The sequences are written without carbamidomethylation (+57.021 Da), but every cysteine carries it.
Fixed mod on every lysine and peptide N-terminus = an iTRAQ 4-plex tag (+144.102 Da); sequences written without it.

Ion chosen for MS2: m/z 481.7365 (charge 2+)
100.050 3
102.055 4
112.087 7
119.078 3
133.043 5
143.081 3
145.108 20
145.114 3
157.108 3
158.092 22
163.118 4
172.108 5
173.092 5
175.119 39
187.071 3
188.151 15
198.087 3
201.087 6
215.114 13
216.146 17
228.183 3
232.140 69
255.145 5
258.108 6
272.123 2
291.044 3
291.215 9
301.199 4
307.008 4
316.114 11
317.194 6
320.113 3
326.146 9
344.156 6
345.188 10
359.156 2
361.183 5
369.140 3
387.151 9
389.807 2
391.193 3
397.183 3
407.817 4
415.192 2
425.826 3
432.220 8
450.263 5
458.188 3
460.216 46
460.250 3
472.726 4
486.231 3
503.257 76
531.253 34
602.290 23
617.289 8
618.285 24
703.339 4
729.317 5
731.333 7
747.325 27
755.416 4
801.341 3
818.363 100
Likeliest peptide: AEDAAEGR
Estimated confidence: 0.99
Modifications: only the fixed ones | Calculated monoisotopic mass: 961.4587 Da | Precursor mass error: -0.2 ppm | Bond coverage: 7 of 7 | Observed mass: 961.458 Da | Residues the ladder does not order: none
Fragment ions:
100.050 3 ?
102.055 4 imm(E)
112.087 7 imm(R-NH3)
119.078 3 ?
133.043 5 ?
143.081 3 AA internal
145.108 20 intact tag
145.114 3 ?
157.108 3 y1-H2O
158.092 22 y1-NH3
163.118 4 ?
172.108 5 ?
173.092 5 AE-CO internal
175.119 39 y1
187.071 3 DA internal
188.151 15 a1
198.087 3 ?
201.087 6 AE internal
215.114 13 y2-NH3
216.146 17 b1
228.183 3 ?
232.140 69 y2
255.145 5 ?
258.108 6 DAA internal
272.123 2 AAE internal
291.044 3 ?
291.215 9 ?
301.199 4 ?
307.008 4 ?
316.114 11 EDA internal
317.194 6 a2
320.113 3 ?
326.146 9 ?
344.156 6 y3-NH3
345.188 10 b2
359.156 2 ?
361.183 5 y3
369.140 3 ?
387.151 9 EDAA internal
389.807 2 ?
391.193 3 ?
397.183 3 ?
407.817 4 ?
415.192 2 y4-NH3
425.826 3 ?
432.220 8 y4
450.263 5 ?
458.188 3 ?
460.216 46 b3
460.250 3 ?
472.726 4 p-H2O²⁺
486.231 3 y5-NH3
503.257 76 y5
531.253 34 b4
602.290 23 b5
617.289 8 ?
618.285 24 y6
703.339 4 a6
729.317 5 y7-H2O
731.333 7 b6
747.325 27 y7
755.416 4 ?
801.341 3 ?
818.363 100 ?

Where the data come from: Sample from Mus musculus. Recorded for this sample: material: sperm; itraq mix: Cmtm4 knockout and wild type. The enzyme used for digestion was trypsin. The spectra were recorded on Q Exactive.